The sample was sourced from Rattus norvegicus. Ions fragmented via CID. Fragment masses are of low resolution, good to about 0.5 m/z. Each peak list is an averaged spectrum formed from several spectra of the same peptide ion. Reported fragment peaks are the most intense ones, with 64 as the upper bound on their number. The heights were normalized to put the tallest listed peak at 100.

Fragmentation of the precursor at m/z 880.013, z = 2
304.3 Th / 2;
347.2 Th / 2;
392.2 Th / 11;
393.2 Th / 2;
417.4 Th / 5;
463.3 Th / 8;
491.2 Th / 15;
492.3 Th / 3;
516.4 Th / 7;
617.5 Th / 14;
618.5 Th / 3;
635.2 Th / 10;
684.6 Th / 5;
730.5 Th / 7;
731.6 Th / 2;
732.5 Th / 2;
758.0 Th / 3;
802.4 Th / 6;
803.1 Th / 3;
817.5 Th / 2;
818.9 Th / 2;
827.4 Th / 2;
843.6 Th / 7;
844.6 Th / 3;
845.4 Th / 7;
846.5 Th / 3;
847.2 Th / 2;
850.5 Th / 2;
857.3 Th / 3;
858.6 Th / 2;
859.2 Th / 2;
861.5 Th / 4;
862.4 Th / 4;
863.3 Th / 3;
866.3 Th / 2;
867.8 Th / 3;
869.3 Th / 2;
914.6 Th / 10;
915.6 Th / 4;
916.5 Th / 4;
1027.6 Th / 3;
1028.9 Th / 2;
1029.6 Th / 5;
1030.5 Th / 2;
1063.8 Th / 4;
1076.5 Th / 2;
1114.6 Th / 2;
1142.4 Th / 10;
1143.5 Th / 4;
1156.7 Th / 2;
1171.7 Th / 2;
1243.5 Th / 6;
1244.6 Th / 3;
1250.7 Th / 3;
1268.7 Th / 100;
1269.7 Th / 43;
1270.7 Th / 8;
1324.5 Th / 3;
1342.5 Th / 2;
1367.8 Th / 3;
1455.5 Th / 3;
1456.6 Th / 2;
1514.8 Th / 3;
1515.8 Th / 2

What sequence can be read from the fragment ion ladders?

With m/z 880.013 and charge 2+, the precursor has a neutral mass of 1758.011 Da.

From the C-terminus, the y series, with water plus one proton (19.018) as its origin:
y2 304.3: +285.3 = a mass that would fit E + R, or V + W
y3 417.4: +113.1 = L/I
y4 516.4: +99.0 = V
y5 617.5: +101.1 = T
y6 730.5: +113.0 = L/I
y7 843.6: +113.1 = L/I
y8 914.6: +71.0 = A
y9 1027.6: +113.0 = L/I
y11 1171.7: +144.1 = a mass that would fit G + S
y12 1268.7: +97.0 = P
y13 1367.8: +99.1 = V
y14 1514.8: +147.0 = F
Whole peptide (MH+) minus the last y ion: 244.2 = a mass that would fit D + E, or F + P, or L/I + M, or M(+15.99) + P

b ladder as read from the N-terminus, with a proton (1.007) as the base:
b? 392.2: +391.2 = a gap of unknown composition
b? 491.2: +99.0 = V
b? 845.4: +354.2 = a gap of unknown composition
b? 1029.6: +184.2 = a mass that would fit A + L/I, or P + S
b? 1142.4: +112.8 = L/I

The steps fix [244.2 Da]FVP[144.1 Da]LALLTVL[285.3 Da], where a mass stands for residues that they leave open. I and L are not distinguished.

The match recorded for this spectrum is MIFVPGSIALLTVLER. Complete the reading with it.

244.2 Da is MI, whose residues add up to 244.125.
144.1 Da is GS, whose residues add up to 144.053.
285.3 Da is ER, whose residues add up to 285.144.
The whole peptide comes to 1758.011 Da, against 1758.011 measured.

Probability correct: 99%
Peak identities:
mz,ion
304.3,y2
417.4,y3
516.4,y4
617.5,y5
730.5,y6
843.6,y7
914.6,y8
1027.6,y9
1171.7,y11
1268.7,y12
635.2,y12 2+
1367.8,y13
684.6,y13 2+
1514.8,y14
758.0,y14 2+
392.2,b3
491.2,b4
845.4,b8
1029.6,b10
1142.4,b11
1250.7,y12-H2O
827.4,b8-H2O
463.3,a4
393.2,b3 iso1
492.3,b4 iso1
618.5,y5 iso1
731.6,y6 iso1
844.6,y7 iso1
846.5,b8 iso1
915.6,y8 iso1
1030.5,b10 iso1
1143.5,b11 iso1
1269.7,y12 iso1
1515.8,y14 iso1